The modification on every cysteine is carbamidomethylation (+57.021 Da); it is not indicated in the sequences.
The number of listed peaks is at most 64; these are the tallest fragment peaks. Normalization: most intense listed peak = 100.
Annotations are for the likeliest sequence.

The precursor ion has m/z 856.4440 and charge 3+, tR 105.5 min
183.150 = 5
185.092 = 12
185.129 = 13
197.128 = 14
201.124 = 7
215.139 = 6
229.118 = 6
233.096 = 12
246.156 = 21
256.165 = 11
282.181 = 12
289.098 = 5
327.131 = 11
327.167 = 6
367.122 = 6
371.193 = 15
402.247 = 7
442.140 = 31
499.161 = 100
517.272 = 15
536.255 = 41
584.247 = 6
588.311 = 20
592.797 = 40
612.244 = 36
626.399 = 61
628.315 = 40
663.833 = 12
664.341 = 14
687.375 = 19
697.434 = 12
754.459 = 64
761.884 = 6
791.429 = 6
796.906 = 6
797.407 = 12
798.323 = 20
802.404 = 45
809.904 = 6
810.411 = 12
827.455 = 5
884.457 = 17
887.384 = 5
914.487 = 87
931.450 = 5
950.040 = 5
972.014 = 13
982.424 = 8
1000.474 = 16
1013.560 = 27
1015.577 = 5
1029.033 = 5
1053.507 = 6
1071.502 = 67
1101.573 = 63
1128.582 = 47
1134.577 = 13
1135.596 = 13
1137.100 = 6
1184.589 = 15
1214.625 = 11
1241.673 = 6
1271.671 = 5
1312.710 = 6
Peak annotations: 246.156 y2; 626.399 y6; 697.434 y7; 754.459 y8; 914.487 y9; 1013.560 y10; 1128.582 y11; 1241.673 y12; 1312.710 y13; 887.384 b8; 1000.474 b9; 1071.502 b10; 1184.589 b11; 1053.507 b10-H2O; 183.150 a2; 256.165 int. ALA; 282.181 int. PAL; 289.098 int. CGA; 371.193 int. AALD
Call: LPTDM[+15.9949]PDTLALAALDVCGAPALVAR
Certainty: confident, 98%
Modifications: oxidation on M5
Elemental formula: C111H187N29O36S2
Calculated monoisotopic mass: 2566.3135 Da
Mass error: -1.3 ppm
Backbone bonds with an ion: 13 of 24
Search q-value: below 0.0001
Species: Myxococcus xanthus
Residues the ladder does not order: L1-T8, P20-V23, A24-R25

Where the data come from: Sample: Myxococcus xanthus DK 1622. Digested with trypsin. Analysis was carried out on Q Exactive.